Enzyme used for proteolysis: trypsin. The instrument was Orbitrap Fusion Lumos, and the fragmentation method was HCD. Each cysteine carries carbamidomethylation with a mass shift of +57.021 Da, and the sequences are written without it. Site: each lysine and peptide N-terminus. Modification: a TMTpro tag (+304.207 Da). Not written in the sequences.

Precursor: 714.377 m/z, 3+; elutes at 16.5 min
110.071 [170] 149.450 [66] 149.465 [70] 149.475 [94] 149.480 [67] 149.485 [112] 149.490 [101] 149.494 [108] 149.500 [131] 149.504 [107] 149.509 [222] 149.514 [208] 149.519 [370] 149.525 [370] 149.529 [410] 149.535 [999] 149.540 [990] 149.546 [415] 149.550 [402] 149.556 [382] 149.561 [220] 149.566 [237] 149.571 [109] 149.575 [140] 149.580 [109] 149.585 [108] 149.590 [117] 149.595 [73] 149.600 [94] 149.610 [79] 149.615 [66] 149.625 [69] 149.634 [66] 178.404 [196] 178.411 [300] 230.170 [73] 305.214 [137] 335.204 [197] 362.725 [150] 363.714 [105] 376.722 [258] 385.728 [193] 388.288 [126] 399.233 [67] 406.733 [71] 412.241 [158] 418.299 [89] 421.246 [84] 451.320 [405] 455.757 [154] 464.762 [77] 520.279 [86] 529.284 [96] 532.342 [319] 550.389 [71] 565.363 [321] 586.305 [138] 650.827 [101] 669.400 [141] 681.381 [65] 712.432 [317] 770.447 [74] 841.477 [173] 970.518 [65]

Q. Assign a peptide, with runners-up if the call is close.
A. INHTASENEEFNK
Confidence: 99%

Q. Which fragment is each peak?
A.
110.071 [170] [imm H] 149.450 [66] [unknown] 149.465 [70] [unknown] 149.475 [94] [unknown] 149.480 [67] [unknown] 149.485 [112] [unknown] 149.490 [101] [unknown] 149.494 [108] [unknown] 149.500 [131] [unknown] 149.504 [107] [unknown] 149.509 [222] [unknown] 149.514 [208] [unknown] 149.519 [370] [unknown] 149.525 [370] [unknown] 149.529 [410] [unknown] 149.535 [999] [unknown] 149.540 [990] [unknown] 149.546 [415] [unknown] 149.550 [402] [unknown] 149.556 [382] [unknown] 149.561 [220] [unknown] 149.566 [237] [unknown] 149.571 [109] [unknown] 149.575 [140] [unknown] 149.580 [109] [unknown] 149.585 [108] [unknown] 149.590 [117] [unknown] 149.595 [73] [unknown] 149.600 [94] [unknown] 149.610 [79] [unknown] 149.615 [66] [unknown] 149.625 [69] [unknown] 149.634 [66] [unknown] 178.404 [196] [unknown] 178.411 [300] [unknown] 230.170 [73] [unknown] 305.214 [137] [tag ion] 335.204 [197] [b3++] 362.725 [150] [unknown] 363.714 [105] [unknown] 376.722 [258] [b4-H2O++] 385.728 [193] [b4++] 388.288 [126] [unknown] 399.233 [67] [unknown] 406.733 [71] [unknown] 412.241 [158] [b5-H2O++] 418.299 [89] [b1] 421.246 [84] [b5++] 451.320 [405] [y1] 455.757 [154] [b6-H2O++] 464.762 [77] [b6++] 520.279 [86] [b7-H2O++] 529.284 [96] [b7++] 532.342 [319] [b2] 550.389 [71] [unknown] 565.363 [321] [y2] 586.305 [138] [b8++] 650.827 [101] [b9++] 669.400 [141] [b3] 681.381 [65] [unknown] 712.432 [317] [y3] 770.447 [74] [b4] 841.477 [173] [b5] 970.518 [65] [y5]

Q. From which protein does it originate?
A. Sentrin-specific protease 6 (SENP6, Q9GZR1), residues 864 to 876.